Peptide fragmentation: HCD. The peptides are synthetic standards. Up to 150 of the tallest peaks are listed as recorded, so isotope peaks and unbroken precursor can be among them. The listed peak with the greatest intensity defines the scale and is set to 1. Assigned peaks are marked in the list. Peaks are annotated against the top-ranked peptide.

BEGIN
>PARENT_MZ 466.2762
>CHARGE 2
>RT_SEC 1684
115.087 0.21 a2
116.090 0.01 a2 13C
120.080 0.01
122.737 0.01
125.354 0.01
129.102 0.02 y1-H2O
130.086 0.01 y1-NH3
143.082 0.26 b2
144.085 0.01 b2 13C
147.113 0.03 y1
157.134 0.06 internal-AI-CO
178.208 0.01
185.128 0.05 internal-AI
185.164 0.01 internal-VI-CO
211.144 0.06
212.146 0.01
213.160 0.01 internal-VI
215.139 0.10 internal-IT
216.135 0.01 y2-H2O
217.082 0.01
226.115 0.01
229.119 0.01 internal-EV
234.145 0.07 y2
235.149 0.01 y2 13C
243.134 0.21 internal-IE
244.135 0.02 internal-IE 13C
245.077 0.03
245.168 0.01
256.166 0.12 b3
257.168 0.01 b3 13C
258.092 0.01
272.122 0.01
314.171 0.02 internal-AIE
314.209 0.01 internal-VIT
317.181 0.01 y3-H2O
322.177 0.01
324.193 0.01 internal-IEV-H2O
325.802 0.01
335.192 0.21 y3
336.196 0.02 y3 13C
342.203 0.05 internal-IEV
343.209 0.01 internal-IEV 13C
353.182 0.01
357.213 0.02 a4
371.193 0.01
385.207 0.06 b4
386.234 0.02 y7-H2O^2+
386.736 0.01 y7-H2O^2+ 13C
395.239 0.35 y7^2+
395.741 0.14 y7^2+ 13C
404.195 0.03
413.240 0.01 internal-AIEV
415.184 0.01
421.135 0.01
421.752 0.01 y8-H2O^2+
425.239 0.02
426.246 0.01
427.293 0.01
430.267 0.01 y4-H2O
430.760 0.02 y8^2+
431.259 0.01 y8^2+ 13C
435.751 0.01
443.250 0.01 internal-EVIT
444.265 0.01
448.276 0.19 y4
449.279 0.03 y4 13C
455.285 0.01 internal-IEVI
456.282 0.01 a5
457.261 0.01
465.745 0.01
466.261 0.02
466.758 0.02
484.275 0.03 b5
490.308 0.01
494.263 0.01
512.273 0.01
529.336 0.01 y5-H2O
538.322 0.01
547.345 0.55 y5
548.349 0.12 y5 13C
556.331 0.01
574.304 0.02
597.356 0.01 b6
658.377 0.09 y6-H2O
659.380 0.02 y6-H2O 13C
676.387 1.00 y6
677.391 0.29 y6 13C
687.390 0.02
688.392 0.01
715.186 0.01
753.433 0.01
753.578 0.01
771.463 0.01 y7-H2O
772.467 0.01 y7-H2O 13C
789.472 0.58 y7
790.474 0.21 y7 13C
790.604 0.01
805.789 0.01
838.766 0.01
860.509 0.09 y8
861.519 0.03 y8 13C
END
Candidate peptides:
#1 AAIEVITSK, near certain, 99%
Molecular formula: C41H74N10O14 | Calculated monoisotopic mass: 930.5386 Da | Error: -0.8 ppm | Matched intensity: 93% | Bonds covered: 8 of 8 | Residues the ladder does not order: none